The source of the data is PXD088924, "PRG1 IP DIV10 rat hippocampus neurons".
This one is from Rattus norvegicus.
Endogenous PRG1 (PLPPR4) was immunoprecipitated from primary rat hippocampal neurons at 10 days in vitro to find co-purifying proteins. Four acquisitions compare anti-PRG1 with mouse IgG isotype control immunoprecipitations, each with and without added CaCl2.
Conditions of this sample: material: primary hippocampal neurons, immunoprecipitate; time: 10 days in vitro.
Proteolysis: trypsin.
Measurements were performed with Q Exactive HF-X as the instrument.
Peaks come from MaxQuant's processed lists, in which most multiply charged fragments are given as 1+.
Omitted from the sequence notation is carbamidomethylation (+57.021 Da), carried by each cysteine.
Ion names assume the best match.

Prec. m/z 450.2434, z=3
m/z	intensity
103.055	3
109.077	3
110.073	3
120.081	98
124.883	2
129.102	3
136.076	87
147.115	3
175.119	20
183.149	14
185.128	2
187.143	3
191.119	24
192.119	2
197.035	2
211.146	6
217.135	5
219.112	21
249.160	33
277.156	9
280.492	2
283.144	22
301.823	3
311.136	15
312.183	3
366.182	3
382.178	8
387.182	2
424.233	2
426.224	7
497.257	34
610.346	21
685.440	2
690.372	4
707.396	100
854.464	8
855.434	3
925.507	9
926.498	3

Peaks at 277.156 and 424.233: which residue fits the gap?
The two peaks differ by 147.077; this matches phenylalanine (F), residue mass 147.068.

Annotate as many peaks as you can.
175.119 is y1 +R, 312.183 is y2 +H, 426.224 is y3 +N, 497.257 is y4 +A, 610.346 is y5 +L, 707.396 is y6 +P, 854.464 is y7 +F, 925.507 is y8 +A, 277.156 is b2 +IY, 424.233 is b3 +F, 690.372 is y6-NH3, 249.160 is a2, 183.149 is int(PL-CO), 185.128 is int(LA), 191.119 is int(FA-CO), 211.146 is int(PL), 219.112 is int(FA), 366.182 is int(FAF), 382.178 is int(YFA), 110.073 is immonium H, 120.081 is immonium F, 136.076 is immonium Y

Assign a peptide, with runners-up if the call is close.
1. IYFAFPLANHR (prob. 99%)